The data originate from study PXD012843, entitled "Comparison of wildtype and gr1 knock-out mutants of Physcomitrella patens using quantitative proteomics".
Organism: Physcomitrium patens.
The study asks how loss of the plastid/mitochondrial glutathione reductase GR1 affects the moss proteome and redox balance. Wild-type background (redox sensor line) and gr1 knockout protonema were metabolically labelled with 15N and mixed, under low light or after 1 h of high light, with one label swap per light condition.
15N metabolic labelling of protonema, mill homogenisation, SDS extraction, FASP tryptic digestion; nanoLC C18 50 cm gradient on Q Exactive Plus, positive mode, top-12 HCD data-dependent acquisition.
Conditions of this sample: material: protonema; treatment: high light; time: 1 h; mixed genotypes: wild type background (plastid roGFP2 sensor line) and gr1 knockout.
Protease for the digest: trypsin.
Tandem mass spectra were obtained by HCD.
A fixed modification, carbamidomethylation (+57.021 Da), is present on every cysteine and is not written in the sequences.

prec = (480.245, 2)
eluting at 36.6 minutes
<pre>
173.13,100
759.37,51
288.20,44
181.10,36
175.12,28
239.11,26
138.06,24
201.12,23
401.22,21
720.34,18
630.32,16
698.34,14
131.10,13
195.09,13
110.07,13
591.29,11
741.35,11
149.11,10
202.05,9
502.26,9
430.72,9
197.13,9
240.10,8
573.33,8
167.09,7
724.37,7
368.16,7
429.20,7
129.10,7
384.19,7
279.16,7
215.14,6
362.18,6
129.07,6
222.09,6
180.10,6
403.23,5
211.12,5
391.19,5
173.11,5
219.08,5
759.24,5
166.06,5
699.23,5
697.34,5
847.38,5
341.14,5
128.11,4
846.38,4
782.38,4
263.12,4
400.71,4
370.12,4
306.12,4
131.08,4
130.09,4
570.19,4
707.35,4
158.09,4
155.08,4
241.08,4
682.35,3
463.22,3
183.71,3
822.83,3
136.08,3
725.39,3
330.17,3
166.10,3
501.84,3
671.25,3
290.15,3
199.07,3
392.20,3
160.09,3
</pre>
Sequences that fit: {"SIEQTPER": 0.99}
Mods: none | Formula: C39H66N12O16 | Theoretical neutral mass: 958.4720 Da | Explained intensity: 36% | Source protein: Uncharacterized protein (LOC112273282, A0A2K1IUH4) | Protein's organism: Physcomitrium patens
Fragment annotation: 173.13 a2+ | 759.37 y6+ | 175.12 y1+ | 201.12 b2+ | 401.22 y3+ | 630.32 y5+ | 741.35 y6-H2O+ | 502.26 y4+ | 384.19 y3-NH3+ | 158.09 y1-NH3+ | 330.17 b3+